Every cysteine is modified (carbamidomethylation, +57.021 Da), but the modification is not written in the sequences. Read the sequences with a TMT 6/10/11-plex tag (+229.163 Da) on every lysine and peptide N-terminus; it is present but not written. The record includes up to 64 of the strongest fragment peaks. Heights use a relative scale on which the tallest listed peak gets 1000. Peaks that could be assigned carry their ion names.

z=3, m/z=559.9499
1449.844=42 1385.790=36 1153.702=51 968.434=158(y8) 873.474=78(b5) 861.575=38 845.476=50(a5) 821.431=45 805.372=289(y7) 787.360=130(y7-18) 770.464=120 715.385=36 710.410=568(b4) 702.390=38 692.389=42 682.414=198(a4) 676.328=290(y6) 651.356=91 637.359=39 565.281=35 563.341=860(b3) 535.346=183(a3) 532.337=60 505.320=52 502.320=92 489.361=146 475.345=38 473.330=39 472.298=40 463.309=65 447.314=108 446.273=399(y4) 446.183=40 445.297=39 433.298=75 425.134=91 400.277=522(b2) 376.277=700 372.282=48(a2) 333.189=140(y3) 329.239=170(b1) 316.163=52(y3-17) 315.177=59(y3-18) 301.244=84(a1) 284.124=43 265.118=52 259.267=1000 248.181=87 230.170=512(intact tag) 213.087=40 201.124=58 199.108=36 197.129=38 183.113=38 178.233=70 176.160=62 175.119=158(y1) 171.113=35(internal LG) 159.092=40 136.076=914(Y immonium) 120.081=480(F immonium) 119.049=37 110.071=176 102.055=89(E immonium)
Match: VAYFYEDDLGTR (0.99)
Modifications: only the fixed ones; Formula: C74[13C]4H113N16[15N]O24; Calculated mass: 1676.8249 Da; Bond coverage: 9 of 11; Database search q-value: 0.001; From protein: Elongation factor G (fusA, P80868); Residues: 182-193; Organism: Bacillus subtilis; Neutral mass: 1676.828 Da; Peptide ends: one end was not made by the enzyme

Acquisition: Sample origin: Bacillus subtilis PY79. Conditions of this sample: strain: PY79; material: mature spores; extract: high pH reversed-phase peptide fraction; fraction: 2. Cleavage enzyme: trypsin. What were the spectra measured on? Orbitrap Fusion.